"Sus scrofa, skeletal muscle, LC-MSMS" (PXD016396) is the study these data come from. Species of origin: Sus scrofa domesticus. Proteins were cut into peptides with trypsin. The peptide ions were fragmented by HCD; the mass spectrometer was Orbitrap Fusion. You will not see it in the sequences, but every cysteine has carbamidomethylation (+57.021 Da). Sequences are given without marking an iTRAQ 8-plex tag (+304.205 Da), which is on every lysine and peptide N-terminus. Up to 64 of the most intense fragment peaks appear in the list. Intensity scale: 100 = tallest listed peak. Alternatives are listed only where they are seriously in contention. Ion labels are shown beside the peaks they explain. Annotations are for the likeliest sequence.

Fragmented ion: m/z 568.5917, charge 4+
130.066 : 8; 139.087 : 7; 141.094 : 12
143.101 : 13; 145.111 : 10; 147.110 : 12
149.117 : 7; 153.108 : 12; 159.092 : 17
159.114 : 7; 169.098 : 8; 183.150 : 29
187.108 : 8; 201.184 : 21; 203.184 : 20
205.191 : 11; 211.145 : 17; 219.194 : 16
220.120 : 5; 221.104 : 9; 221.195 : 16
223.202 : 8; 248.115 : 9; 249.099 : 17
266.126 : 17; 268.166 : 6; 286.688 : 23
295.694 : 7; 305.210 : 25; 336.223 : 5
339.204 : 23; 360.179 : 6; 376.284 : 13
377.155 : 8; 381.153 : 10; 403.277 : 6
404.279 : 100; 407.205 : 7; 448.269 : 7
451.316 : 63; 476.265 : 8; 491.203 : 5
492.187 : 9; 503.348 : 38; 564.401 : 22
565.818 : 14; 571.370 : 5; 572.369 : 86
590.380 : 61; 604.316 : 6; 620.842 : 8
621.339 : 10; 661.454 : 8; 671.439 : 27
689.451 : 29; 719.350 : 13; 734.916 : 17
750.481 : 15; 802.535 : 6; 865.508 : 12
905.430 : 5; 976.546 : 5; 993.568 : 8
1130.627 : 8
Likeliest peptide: unassigned
Precursor neutral mass: 2270.338 Da